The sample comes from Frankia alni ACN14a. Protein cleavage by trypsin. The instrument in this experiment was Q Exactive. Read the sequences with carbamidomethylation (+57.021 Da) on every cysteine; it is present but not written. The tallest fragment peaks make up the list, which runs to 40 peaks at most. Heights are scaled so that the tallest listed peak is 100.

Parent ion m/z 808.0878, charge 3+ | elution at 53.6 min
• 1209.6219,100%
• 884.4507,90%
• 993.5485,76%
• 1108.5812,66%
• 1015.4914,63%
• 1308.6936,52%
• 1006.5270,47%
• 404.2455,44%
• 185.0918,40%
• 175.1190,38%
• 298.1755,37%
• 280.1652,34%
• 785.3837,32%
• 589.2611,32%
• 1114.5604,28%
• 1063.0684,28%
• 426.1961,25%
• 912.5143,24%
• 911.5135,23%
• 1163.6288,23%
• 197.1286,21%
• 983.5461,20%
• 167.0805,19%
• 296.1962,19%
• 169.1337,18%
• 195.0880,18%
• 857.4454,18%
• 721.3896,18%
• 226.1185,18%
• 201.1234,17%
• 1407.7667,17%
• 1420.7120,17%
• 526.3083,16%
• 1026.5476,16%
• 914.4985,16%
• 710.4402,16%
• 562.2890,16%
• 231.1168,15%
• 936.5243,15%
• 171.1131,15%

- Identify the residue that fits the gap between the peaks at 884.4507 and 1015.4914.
  Gap 131.0407: methionine (M), residue mass 131.0405.

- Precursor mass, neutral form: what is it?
  It comes to 2421.242 Da, via (m/z − 1.00728) × 3.

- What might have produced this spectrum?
  YPQAEPVVMVVTDGEPTAHLLR
Estimated probability: 98%

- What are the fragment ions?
  169.1337: int. PV-CO; 175.1190: y(1)+; 197.1286: int. PV; 201.1234: int. VT; 226.1185: int. PQ; 231.1168: int. VM; 296.1962: int. PVV; 404.2455: y(7)++; 426.1961: int. PQAE; 526.3083: int. PVVMV; 589.2611: b(5)+; 785.3837: b(7)+; 884.4507: b(8)+; 936.5243: y(8)+; 993.5485: y(9)+; 1015.4914: b(9)+; 1108.5812: y(10)+; 1114.5604: b(10)+; 1209.6219: y(11)+; 1308.6936: y(12)+; 1407.7667: y(13)+

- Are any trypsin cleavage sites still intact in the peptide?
  Missed cleavages: none.